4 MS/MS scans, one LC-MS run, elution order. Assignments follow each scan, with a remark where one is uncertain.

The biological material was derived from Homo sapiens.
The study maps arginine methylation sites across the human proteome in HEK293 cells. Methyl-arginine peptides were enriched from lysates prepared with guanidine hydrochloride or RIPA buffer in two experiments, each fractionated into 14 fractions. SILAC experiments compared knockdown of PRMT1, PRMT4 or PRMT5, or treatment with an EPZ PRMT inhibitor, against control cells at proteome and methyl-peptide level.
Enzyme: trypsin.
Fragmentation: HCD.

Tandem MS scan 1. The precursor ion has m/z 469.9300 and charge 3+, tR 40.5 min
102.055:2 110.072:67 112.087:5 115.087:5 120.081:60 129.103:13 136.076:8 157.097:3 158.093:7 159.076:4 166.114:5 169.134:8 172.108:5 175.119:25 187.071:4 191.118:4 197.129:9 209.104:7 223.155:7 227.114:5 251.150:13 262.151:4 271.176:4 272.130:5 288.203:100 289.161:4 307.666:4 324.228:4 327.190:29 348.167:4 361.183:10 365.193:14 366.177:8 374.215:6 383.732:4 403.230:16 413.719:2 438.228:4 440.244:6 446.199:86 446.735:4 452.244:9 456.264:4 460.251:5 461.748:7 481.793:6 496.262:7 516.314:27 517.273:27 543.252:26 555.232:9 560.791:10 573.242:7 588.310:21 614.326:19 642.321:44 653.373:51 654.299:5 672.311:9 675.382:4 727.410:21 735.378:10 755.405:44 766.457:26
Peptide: SRSDPVLHIDLR (99%)
Precursor error: +3.7 ppm | Taxon: Homo sapiens
Marked peaks: y1 175.119, y2 288.203, y3 403.230, y4 516.314, y5 653.373, y5++ 327.190, y6 766.457, y6++ 383.732, y8++ 481.793, b4 446.199, b5 543.252, b5++ 272.130, b6 642.321, b7 755.405, b8++ 446.735, b10++ 560.791, y1-NH3 158.093, y2-NH3 271.176, b2-NH3 227.114, a6 614.326, a7 727.410, int. PV-CO 169.134, int. PV 197.129, int. LH-CO 223.155, int. LH 251.150, int. HID 366.177, int. PVLHID 675.382, immonium H 110.072, immonium R-NH3 112.087

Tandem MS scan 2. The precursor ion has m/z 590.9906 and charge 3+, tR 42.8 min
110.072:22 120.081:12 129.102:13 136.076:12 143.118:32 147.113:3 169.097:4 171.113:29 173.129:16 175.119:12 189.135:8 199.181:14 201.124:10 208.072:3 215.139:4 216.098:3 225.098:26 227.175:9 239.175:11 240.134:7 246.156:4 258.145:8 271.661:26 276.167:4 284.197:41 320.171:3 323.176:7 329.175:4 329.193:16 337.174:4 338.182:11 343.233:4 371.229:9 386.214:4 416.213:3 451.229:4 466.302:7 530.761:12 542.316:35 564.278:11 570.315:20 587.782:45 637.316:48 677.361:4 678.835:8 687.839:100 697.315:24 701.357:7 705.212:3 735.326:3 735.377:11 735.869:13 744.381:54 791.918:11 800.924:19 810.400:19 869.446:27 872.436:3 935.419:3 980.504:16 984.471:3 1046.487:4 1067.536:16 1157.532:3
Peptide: GLLLTVNTSSQN[+0.9840]GRPGR (99%)
Precursor error: +6.5 ppm | Taxon: Homo sapiens
Marked peaks: y1 175.119, y3 329.193, y5 542.316, y5++ 271.661, y6++ 329.175, y8 872.436, y10++ 530.761, y11++ 587.782, y12++ 637.316, y13++ 687.839, y14++ 744.381, y15++ 800.924, b2 171.113, b3 284.197, y11-NH3 1157.532, y13-H2O++ 678.835, y14-H2O++ 735.377, y14-NH3++ 735.869, y15-H2O++ 791.918, a2 143.118, int. TV-CO 173.129, int. LL-CO 199.181, int. TV 201.124, int. LT 215.139, int. NT 216.098, int. LL 227.175, int. TVNT 416.213

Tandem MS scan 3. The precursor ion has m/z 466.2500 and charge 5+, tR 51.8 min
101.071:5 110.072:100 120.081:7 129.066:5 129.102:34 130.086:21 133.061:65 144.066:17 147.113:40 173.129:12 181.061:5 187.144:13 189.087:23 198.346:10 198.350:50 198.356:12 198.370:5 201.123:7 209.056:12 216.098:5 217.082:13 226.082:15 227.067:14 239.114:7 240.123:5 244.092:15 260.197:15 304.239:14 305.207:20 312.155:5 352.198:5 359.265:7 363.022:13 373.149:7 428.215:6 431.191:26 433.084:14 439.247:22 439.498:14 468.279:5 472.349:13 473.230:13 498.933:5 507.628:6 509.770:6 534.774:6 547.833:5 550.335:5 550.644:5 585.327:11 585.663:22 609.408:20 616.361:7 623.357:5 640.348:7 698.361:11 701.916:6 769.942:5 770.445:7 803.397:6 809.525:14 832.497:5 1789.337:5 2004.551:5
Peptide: DQDTLSQHGIHDGLTVHLVIK isolated at M+1 (90%)
Taxon: Homo sapiens
Marked peaks: y1 147.113, y2 260.197, y3 359.265, y4 472.349, y5 609.408, y5++ 305.207, y7 809.525, y10++ 547.833, y11++ 616.361, y14++ 769.942, y16+++ 585.327, b2 244.092, y1-H2O 129.102, y1-NH3 130.086, b2-H2O 226.082, b2-NH3 227.067, a2 216.098, immonium Q 101.071, immonium H 110.072, y16+++ iso1 585.663, y14++ iso1 770.445

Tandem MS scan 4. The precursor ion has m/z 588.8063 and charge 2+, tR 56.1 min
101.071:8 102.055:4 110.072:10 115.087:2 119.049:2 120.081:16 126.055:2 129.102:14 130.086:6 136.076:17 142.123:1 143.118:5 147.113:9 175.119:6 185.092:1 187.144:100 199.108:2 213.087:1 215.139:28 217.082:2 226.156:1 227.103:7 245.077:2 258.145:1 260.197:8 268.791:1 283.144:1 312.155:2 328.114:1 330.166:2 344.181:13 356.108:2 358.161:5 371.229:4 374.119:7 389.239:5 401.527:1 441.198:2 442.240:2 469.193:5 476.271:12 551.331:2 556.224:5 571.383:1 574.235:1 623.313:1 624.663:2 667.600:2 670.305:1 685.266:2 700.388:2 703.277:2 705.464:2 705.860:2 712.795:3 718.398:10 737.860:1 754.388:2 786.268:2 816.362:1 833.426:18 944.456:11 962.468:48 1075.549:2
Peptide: TLEDQ[+0.9840]LSELK (50%); else TLEDQ[+0.9840]LSEIK (50%)
Mass alone cannot separate the I and L versions.
Marked peaks for the first candidate: y1 147.113, y2 260.197, y3 389.239, y4 476.271, y6 718.398, y7 833.426, y8 962.468, y9 1075.549, b2 215.139, b3 344.181, y1-H2O 129.102, y1-NH3 130.086, y3-H2O 371.229, y6-H2O 700.388, y8-H2O 944.456, b4-H2O 441.198, a2 187.144, int. SE 217.082, int. ED 245.077, int. Q[+0.9840]LS-H2O 312.155, int. Q[+0.9840]LS 330.166, int. EDQ[+0.9840]-H2O 356.108, int. LED 358.161, int. EDQ[+0.9840] 374.119, immonium E 102.055